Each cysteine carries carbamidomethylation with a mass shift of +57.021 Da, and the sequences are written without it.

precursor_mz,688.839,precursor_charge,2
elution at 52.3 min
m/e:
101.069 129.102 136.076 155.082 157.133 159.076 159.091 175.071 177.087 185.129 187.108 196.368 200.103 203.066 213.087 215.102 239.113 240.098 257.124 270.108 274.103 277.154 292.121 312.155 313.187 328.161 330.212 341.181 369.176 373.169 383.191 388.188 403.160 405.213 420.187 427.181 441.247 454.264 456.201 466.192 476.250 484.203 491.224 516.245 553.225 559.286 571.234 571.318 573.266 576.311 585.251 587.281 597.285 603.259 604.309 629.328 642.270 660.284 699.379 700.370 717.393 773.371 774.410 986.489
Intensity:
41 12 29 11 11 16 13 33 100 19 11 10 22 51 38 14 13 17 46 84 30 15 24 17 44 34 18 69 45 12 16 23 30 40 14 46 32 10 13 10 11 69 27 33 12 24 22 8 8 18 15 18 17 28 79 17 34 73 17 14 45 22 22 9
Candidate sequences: {"IAQQYLGPDVDSA": "99%"}
Modifications: none | Chemical formula: C60H93N15O22 | Calculated monoisotopic mass: 1375.6620 Da | Backbone bonds with an ion: 8 of 12 | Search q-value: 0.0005 | Protein: Alpha-mannosidase (SMACR_00353, A0A8S8ZHH8) | Organism: Sordaria macrospora | Order not fixed by the main ion series: I1-A2, P8-D9, V10-D11, S12-A13
Annotation:
177.087: y2
603.259: y6
660.284: y7
773.371: y8
185.129: b2
313.187: b3
441.247: b4
604.309: b5
717.393: b6
774.410: b7
986.489: b9
159.076: y2-H2O
274.103: y3-H2O
373.169: y4-H2O
585.251: y6-H2O
642.270: y7-H2O
587.281: b5-NH3
699.379: b6-H2O
700.370: b6-NH3
157.133: a2
576.311: a5
270.108: int GPD
312.155: int PDV
328.161: int AQQ
369.176: int GPDV
383.191: int LGPD
405.213: int QYL
420.187: int QQY
427.181: int PDVD
491.224: int AQQY
136.076: Imm-Y

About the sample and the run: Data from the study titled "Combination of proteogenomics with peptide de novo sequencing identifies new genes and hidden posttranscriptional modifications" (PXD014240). Derived from Sordaria macrospora. Sample details: strain: R19027 (wild type); genotype: wild type; genome: PRJNA391581; material: mycelium; time: 7 days; medium: BMM liquid medium; method: trypsin digestion, pH 8. Protein digestion was performed with trypsin.